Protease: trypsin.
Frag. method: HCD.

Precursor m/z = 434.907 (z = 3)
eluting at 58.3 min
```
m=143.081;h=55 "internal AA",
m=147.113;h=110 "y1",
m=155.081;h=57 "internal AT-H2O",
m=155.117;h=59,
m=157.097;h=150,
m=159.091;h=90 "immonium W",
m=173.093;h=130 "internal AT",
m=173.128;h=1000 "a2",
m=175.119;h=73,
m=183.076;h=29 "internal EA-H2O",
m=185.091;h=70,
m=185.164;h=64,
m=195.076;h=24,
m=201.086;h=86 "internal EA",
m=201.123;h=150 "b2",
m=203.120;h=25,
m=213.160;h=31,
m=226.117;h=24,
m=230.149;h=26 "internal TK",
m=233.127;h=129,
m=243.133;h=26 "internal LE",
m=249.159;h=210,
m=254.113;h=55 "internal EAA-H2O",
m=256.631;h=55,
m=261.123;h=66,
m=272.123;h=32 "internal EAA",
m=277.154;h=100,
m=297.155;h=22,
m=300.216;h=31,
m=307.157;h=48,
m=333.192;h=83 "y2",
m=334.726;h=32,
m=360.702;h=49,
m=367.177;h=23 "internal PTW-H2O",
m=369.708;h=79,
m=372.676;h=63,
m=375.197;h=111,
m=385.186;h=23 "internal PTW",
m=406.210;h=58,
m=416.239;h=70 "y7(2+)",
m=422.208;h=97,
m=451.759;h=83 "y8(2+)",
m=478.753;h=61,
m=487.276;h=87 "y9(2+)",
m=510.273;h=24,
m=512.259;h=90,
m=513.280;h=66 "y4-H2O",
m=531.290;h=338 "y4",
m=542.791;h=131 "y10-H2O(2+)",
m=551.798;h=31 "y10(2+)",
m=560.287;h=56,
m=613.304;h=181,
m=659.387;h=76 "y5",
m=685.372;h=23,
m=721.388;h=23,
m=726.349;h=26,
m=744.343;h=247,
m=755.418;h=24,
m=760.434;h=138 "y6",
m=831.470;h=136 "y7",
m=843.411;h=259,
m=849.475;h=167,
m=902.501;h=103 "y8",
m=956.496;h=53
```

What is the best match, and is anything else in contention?
SLEAAATKPTWK (99%)

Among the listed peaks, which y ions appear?
y1, y2, y4, y5, y6, y7, y8, y9 and y10.

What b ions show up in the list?
b2.

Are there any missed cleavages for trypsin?
No.